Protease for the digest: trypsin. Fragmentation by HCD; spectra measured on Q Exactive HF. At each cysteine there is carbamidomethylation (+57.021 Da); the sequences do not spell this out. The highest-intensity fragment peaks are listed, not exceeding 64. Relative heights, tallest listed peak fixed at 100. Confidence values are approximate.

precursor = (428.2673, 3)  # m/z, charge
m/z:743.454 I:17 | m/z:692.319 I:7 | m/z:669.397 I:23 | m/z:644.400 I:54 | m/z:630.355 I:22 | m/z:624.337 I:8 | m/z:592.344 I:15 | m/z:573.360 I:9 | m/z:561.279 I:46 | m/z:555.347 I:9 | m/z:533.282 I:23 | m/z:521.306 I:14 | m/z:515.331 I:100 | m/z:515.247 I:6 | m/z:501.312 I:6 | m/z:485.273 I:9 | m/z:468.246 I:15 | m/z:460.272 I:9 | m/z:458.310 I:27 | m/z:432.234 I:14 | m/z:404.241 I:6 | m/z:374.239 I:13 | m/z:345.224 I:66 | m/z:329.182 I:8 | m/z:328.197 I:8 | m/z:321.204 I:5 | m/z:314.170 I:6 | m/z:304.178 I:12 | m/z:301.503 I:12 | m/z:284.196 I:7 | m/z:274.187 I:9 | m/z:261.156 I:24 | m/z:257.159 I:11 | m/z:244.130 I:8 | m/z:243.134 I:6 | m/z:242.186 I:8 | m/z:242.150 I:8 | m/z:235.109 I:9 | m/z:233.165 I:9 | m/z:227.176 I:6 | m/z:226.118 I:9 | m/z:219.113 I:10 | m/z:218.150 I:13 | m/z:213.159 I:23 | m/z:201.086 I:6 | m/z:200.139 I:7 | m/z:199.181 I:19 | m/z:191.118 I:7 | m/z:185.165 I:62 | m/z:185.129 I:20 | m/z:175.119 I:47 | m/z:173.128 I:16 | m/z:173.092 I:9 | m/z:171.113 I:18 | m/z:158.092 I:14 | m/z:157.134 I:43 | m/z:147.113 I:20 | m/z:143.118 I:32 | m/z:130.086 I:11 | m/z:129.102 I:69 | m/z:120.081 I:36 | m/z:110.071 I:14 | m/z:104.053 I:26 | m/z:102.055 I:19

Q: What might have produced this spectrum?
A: AIKLENVGIAVR (99%)

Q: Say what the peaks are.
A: 102.055 = imm(E) | 157.134 = a2+ | 158.092 = y1-NH3+ | 175.119 = y1+ | 185.129 = b2+ | 242.150 = int(GIA) | 257.159 = y2-NH3+ | 274.187 = y2+ | 284.196 = int(IAV) | 328.197 = y3-NH3+ | 345.224 = y3+ | 404.241 = b8-H2O++ | 458.310 = y4+ | 485.273 = int(KLEN) | 515.331 = y5+ | 555.347 = b5+ | 669.397 = b6+